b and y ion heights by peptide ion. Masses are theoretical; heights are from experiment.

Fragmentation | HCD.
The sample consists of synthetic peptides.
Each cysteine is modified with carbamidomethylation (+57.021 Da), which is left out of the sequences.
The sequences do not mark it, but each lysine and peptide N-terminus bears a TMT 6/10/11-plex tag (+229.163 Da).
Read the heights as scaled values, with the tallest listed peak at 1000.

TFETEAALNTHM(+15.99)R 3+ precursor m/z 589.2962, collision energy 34
    837.42, 1000 (b5)
    674.30, 670 (y5)
    979.49, 660 (b7)
    607.33, 650 (b3)
    908.46, 640 (b6)
    708.38, 560 (b4)
    787.39, 310 (y6)
    560.26, 280 (y4)
    478.29, 250 (b2)
    459.21, 220 (y3)
    394.20, 210 (y6++)
    858.43, 190 (y7)
    322.15, 150 (y2)
    337.66, 140 (y5++)
    929.46, 120 (y8)
    175.12, 110 (y1)
    429.72, 110 (y7++)
    465.23, 90 (y8++)
    280.63, 70 (y4++)
    331.22, 70 (b1)
    1092.58, 60 (b8)
    230.11, 50 (y3++)
    1206.62, 30 (b9)
    529.76, 20 (y9++)
    722.87, 20 (b11++)
    1058.50, 20 (y9)
    718.34, 10 (y12++)
    1307.67, 10 (b10)

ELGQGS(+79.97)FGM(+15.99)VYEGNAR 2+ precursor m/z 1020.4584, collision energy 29
    417.22, 1000 (y4)
    359.21, 980 (b1)
    472.30, 700 (b2)
    1012.45, 510 (y9)
    657.38, 470 (b4)
    709.33, 380 (y6)
    175.12, 330 (y1)
    1159.52, 310 (y10)
    546.26, 280 (y5)
    714.40, 260 (b5)
    529.32, 250 (b3)
    808.39, 220 (y7)
    246.16, 170 (y2)
    1085.49, 120 (b8)
    360.20, 90 (y3)

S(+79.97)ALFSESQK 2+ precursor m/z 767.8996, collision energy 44
    376.28, 1000 (y1)
    591.37, 580 (y3)
    397.17, 410 (b1)
    807.44, 350 (y5)
    504.33, 340 (y2)
    954.51, 210 (y6)
    720.41, 190 (y4)
    468.21, 100 (b2)
    1067.59, 80 (y7)
    581.29, 70 (b3)
    1138.63, 50 (y8)

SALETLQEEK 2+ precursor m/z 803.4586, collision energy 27
    376.28, 1000 (y1)
    630.37, 750 (b4)
    388.24, 625 (b2)
    501.32, 625 (b3)
    505.32, 625 (y2)
    317.20, 500 (b1)
    634.36, 375 (y3)
    731.41, 375 (b5)
    762.42, 375 (y4)
    844.50, 250 (b6)
    875.50, 250 (y5)
    976.55, 250 (y6)
    972.56, 125 (b7)
    1101.60, 125 (b8)
    1105.59, 125 (y7)

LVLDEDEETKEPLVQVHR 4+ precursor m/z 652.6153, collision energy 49
    343.25, 1000 (b1)
    442.32, 950 (b2)
    670.43, 720 (b4)
    175.12, 440 (y1)
    555.41, 320 (b3)
    914.50, 300 (b6)
    638.37, 200 (y5)
    848.51, 200 (y7)
    539.30, 180 (y4)
    312.18, 140 (y2)
    411.25, 120 (y3)
    799.48, 120 (b5)
    751.46, 90 (y6)
    1043.55, 50 (b7)
    156.59, 20 (y2++)
    977.55, 20 (y8)
    1172.59, 20 (b8)
    880.47, 10 (b11++)

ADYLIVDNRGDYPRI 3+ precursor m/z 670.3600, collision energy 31
    495.76, 1000 (y8++)
    731.38, 720 (b11++)
    548.32, 410 (y4)
    1019.56, 270 (b7)
    692.38, 140 (b4)
    812.91, 100 (b12++)
    416.23, 90 (b2)
    797.42, 90 (y13++)
    805.47, 90 (b5)
    579.30, 50 (b3)
    720.37, 50 (y6)
    385.26, 40 (y3)
    645.36, 40 (b9++)
    301.21, 20 (b1)
    854.94, 20 (y14++)
    904.53, 20 (b6)
    553.27, 10 (y9++)
    659.35, 10 (y11++)